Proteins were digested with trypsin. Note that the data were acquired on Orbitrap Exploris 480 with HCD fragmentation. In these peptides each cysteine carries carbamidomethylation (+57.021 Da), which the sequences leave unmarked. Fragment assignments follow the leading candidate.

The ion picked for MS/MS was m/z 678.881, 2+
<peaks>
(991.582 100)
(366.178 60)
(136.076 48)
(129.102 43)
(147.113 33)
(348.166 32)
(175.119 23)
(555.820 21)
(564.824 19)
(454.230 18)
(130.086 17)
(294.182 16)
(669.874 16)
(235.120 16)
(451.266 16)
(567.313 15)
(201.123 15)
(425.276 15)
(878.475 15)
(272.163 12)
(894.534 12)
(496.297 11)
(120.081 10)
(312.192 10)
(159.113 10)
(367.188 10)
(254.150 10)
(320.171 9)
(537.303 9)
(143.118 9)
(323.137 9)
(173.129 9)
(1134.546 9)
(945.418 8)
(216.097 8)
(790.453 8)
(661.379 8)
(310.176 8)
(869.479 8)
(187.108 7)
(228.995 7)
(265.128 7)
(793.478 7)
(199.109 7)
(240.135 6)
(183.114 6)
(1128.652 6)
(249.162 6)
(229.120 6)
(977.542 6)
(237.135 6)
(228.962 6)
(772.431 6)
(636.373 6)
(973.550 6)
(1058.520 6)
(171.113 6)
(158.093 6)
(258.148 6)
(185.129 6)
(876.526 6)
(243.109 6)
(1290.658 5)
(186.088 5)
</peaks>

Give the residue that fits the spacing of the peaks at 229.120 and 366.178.
The step is 137.058; histidine (H) has residue mass 137.059 and matches it.

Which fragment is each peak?
y1 +K at 147.113, y2 +Y at 310.176, y4 +SG at 454.230, y5 +I at 567.313, y7 +II at 793.478, y8 +T at 894.534, y9 +P at 991.582, y9++ at 496.297, y10 +H at 1128.652, y10++ at 564.824, b2 +EV at 229.120, b3 +H at 366.178, b7 at 790.453, y1-H2O at 129.102, y1-NH3 at 130.086, y8-H2O at 876.526, y10-H2O++ at 555.820, b3-H2O at 348.166, b7-H2O at 772.431, a2 at 201.123, p-H2O++ at 669.874, int. PT-CO at 171.113, int. PT at 199.109, int. HP at 235.120, int. VH at 237.135, int. ISG-H2O at 240.135, int. ISG at 258.148, int. PTI-H2O at 294.182, int. PTI at 312.192, int. PTII at 425.276, immonium Y at 136.076

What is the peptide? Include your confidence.
1. EVHPTIIISGYK - 0.99

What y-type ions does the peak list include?
y1, y2, y4, y5, y7, y8, y9 and y10.

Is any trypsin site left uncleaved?
No site was missed.

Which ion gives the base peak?
For m/z 991.582, the assignment is y9: the last 9 residues (PTIIISGYK), charge 1+.

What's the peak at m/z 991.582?
You are looking at y9 at m/z 991.582, which corresponds to the last 9 residues (PTIIISGYK), charge 1+.